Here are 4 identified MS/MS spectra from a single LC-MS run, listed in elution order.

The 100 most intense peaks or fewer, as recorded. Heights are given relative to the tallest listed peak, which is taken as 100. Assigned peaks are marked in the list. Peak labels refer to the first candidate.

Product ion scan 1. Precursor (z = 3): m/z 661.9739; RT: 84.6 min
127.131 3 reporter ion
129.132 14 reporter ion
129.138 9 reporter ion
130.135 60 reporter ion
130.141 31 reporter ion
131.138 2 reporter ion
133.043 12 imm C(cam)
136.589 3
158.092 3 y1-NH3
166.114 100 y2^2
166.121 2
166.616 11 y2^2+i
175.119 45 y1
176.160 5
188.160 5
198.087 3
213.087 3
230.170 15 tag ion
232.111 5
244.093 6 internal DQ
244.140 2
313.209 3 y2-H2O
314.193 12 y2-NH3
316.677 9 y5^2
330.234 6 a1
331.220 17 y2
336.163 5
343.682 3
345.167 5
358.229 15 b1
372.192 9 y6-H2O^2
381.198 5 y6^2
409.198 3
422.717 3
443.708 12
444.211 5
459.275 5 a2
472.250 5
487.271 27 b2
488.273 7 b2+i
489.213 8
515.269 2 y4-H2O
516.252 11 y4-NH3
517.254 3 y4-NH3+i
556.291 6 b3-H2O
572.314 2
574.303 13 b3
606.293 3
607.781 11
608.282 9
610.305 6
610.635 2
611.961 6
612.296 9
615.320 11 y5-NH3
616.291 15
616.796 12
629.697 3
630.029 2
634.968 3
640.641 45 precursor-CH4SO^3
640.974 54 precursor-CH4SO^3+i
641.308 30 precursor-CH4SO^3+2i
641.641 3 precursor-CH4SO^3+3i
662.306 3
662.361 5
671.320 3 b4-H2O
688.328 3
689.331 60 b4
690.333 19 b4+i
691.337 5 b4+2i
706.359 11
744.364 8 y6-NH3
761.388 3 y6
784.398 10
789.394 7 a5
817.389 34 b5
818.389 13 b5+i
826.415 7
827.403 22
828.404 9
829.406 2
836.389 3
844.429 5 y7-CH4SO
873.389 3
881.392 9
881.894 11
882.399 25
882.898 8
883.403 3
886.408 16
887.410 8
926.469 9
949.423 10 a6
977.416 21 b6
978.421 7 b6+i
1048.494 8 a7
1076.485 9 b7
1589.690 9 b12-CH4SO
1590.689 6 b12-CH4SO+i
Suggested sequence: (+229.16)-QESDQC(+57.02)VM(+15.99)EVSDRR (0.99)
Share of listed intensity explained: 72%
Precursor neutral mass: 1982.900 Da

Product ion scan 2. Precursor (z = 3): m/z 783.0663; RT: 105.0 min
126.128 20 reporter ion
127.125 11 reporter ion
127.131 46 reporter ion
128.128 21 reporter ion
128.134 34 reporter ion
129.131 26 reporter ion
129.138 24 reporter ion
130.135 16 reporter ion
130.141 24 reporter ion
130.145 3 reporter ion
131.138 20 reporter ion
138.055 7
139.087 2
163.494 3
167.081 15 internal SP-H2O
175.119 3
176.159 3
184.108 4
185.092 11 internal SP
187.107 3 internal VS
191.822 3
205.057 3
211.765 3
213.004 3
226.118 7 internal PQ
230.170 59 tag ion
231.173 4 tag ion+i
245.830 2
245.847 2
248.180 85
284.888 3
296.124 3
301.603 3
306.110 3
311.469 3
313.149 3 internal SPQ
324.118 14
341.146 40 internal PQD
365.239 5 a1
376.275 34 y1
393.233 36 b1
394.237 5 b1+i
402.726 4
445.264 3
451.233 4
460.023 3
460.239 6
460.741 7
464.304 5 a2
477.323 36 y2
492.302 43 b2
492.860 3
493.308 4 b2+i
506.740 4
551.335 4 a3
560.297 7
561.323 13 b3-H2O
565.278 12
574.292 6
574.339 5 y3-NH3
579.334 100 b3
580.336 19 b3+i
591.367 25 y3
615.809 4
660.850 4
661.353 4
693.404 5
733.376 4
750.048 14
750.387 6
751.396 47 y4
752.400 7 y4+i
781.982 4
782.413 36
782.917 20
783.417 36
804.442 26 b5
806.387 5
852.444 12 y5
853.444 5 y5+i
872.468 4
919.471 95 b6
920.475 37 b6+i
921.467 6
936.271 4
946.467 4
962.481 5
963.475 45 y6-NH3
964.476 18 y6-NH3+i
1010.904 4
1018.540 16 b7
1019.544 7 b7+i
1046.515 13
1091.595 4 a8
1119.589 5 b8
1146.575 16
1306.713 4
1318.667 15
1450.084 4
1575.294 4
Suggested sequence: (+229.16)-YVSPQDVTTM(+15.99)QTC(+57.02)NTK(+229.16) (0.90)
Share of listed intensity explained: 70%
Precursor neutral mass: 2346.177 Da

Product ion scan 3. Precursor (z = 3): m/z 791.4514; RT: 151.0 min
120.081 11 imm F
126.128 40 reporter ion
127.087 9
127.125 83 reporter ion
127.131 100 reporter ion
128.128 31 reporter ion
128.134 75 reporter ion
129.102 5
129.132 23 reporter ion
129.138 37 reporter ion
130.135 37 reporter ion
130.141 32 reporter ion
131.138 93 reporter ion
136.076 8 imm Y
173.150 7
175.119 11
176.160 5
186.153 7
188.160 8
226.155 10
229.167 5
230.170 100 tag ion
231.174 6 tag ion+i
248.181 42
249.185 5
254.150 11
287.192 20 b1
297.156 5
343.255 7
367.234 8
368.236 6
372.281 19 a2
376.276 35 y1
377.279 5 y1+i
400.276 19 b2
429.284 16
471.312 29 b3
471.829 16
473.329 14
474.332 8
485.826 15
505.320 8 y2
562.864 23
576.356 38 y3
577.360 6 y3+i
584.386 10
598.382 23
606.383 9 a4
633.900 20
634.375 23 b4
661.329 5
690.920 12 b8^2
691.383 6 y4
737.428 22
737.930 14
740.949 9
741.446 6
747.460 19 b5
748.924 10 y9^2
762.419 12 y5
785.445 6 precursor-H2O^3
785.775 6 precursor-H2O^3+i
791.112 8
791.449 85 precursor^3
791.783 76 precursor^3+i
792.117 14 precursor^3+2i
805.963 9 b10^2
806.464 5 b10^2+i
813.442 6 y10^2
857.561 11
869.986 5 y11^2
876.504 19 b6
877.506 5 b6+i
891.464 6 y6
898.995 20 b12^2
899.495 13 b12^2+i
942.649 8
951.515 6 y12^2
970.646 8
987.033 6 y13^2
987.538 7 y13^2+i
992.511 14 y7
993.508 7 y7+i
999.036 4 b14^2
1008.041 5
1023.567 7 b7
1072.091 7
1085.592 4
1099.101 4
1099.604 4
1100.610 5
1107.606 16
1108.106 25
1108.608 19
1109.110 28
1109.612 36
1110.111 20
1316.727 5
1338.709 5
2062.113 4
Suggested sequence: (+229.16)-GIAYIEFK(+229.16)TEADAEK(+229.16) (0.99)
Share of listed intensity explained: 69%
Precursor neutral mass: 2371.332 Da

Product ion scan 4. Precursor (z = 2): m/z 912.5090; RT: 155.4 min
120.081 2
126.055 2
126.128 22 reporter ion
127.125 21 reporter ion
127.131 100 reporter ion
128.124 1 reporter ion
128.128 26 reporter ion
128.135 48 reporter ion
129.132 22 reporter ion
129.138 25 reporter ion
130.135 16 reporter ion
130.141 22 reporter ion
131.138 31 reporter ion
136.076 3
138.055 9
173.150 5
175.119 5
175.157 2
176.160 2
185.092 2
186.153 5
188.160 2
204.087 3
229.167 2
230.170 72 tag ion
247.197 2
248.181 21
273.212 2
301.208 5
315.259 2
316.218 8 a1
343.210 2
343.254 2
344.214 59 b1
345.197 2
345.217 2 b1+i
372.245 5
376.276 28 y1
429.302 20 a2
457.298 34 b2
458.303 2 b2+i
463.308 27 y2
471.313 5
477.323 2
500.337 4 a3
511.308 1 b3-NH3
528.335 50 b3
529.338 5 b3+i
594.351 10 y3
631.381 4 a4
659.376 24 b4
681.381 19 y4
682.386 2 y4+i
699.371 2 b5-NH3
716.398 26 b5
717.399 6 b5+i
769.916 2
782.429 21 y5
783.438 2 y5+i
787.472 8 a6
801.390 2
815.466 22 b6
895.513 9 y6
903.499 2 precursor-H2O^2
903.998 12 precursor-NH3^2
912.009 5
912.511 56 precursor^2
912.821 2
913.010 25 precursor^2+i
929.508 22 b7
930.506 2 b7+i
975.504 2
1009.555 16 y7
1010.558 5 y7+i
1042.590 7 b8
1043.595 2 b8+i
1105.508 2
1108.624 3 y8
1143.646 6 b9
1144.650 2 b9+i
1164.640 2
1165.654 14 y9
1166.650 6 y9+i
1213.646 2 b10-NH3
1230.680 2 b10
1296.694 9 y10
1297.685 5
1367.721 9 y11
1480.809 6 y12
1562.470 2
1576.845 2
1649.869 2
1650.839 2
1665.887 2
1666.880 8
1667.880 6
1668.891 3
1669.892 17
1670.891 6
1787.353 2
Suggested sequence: (+229.16)-NLAMGVNLTSMSK(+229.16) (0.99)
Share of listed intensity explained: 86%
Precursor neutral mass: 1823.003 Da

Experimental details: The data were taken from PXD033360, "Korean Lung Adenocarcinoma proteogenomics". The sample was prepared from Homo sapiens. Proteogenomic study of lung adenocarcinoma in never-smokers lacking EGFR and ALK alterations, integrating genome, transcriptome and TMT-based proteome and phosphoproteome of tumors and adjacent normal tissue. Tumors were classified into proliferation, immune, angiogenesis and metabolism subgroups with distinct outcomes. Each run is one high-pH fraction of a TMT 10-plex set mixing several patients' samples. Cryo-pulverized tissue lysed in 8 M urea, reduced, alkylated, LysC/trypsin digested, TMT 10-plex labelled, high-pH reversed-phase fractionated (24 fractions), nanoLC C18 50 cm, 180 min gradient, Q Exactive DDA HCD. Conditions of this sample: material: lung tissue; clinical group: never-smoker lung adenocarcinoma without EGFR or ALK alteration; extract: tryptic peptides, high-pH reversed-phase fraction, global proteome; fraction: 23. The digestion used trypsin. Instrument = Q Exactive; fragmentation = HCD.